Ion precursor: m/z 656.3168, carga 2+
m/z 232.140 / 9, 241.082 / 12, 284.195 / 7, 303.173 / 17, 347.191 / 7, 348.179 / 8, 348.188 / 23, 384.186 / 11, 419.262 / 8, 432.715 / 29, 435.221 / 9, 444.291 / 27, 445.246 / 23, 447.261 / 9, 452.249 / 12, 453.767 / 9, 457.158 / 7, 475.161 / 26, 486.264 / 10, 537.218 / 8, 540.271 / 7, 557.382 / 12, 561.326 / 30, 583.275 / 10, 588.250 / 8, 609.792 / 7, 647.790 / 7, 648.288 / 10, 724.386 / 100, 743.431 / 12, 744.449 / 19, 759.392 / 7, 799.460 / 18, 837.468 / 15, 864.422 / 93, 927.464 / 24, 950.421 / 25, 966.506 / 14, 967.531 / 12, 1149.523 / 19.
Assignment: ESEEIYTIEAK
Est. probability: 99%
Next best: none close
Calculated mass: 1310.6242 Da
Mass error: -3.9 ppm
Intensity explained: 30%
Backbone bonds with an ion: 5 of 10
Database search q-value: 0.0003
Protein's organism: Candidatus Lokiarchaeum
Observed mass: 1310.619 Da
Assigned peaks: y3 at 347.191, b4-H2O at 457.158, b4 at 475.161, y5 at 561.326, y10-NH3 2+ at 583.275, b5 at 588.250, y6 at 724.386, y7 at 837.468, y8 at 966.506

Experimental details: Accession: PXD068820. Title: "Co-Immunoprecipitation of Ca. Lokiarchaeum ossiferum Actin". The sample material stems from Candidatus Lokiarchaeum ossiferum. The sample: material: formaldehyde-crosslinked cell lysate; treatment: anti-Lokiactin antibody pull-down; extract: immunoprecipitation, on-bead digest. The proteins underwent trypsin digestion. Source instrument: timsTOF HT.